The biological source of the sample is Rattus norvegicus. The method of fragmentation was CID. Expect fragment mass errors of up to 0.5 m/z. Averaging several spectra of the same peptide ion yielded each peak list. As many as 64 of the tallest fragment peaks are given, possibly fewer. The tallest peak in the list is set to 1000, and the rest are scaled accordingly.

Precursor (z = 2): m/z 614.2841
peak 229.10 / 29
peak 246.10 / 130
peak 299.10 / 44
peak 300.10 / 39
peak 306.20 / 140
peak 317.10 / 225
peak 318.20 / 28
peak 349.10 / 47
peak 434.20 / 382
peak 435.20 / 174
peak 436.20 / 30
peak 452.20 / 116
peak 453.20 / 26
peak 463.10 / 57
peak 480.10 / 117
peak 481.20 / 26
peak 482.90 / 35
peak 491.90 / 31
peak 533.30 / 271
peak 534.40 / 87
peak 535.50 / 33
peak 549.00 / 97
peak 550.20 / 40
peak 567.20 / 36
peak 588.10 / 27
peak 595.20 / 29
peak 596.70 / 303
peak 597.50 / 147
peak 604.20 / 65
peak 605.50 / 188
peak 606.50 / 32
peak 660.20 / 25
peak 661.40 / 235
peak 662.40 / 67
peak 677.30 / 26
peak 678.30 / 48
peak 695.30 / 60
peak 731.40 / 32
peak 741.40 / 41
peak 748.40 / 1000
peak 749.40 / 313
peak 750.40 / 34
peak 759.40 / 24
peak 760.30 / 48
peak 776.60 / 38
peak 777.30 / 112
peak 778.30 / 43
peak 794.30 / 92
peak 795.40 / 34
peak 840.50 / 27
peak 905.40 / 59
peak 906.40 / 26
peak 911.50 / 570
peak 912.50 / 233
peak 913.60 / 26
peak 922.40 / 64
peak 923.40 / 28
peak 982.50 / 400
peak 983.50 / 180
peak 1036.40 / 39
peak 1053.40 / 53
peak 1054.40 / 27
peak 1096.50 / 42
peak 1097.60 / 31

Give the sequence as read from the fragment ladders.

The precursor m/z of 614.2841 at charge 2+ translates to a neutral mass of 1226.554 Da.

y series, C-terminal end first, starting from the mass of water plus a proton (19.018):
y2 306.20: +287.18 = a gap that fits M + R, or T + W (order open)
y3 434.20: +128.00 = K/Q
y4 533.30: +99.10 = V
y5 661.40: +128.10 = K/Q
y6 748.40: +87.00 = S
y7 911.50: +163.10 = Y
y8 982.50: +71.00 = A
y9 1096.50: +114.00 = N
Step from the last y ion to MH+: 131.06 = M

b ladder as read from the N-terminus, with a proton (1.007) as the base:
b2 246.10: +245.09 = a gap that fits M + N (order open)
b3 317.10: +71.00 = A
b4 480.10: +163.00 = Y
b5 567.20: +87.10 = S
b6 695.30: +128.10 = K/Q
b7 794.30: +99.00 = V
b8 922.40: +128.10 = K/Q
b9 1053.40: +131.00 = M
Difference between MH+ less water and the last b ion: 156.15 = R

Match: MNAYSQVQMR, calculated mass 1226.554 Da. These steps cannot tell K from Q.

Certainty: confident
Assigned peaks: 748.40 [y(6)] | 911.50 [y(7)] | 982.50 [y(8)] | 434.20 [y(3)] | 749.40 [y(6) 13C] | 533.30 [y(4)] | 661.40 [y(5)] | 912.50 [y(7) 13C] | 317.10 [b(3)] | 605.50 [parent-H2O(2+)] | 983.50 [y(8) 13C] | 306.20 [y(2)] | 246.10 [b(2)] | 480.10 [b(4)] | 452.20 [a(4)] | 777.30 [b(7)-NH3] | 549.00 [y(9)(2+)] | 794.30 [b(7)] | 534.40 [y(4) 13C] | 662.40 [y(5) 13C] | 922.40 [b(8)] | 695.30 [b(6)] | 905.40 [b(8)-NH3] | 463.10 [b(4)-NH3] | 1053.40 [b(9)] | 678.30 [b(6)-NH3] | 299.10 [b(3)-H2O] | 778.30 [b(7)-NH3 13C] | 1096.50 [y(9)] | 1036.40 [b(9)-NH3] | 567.20 [b(5)] | 795.40 [b(7) 13C] | 731.40 [y(6)-NH3] | 491.90 [y(8)(2+)] | 1097.60 [y(9) 13C] | 229.10 [b(2)-NH3] | 923.40 [b(8) 13C] | 1054.40 [b(9) 13C] | 481.20 [b(4) 13C] | 906.40 [b(8)-NH3 13C] | 677.30 [b(6)-H2O]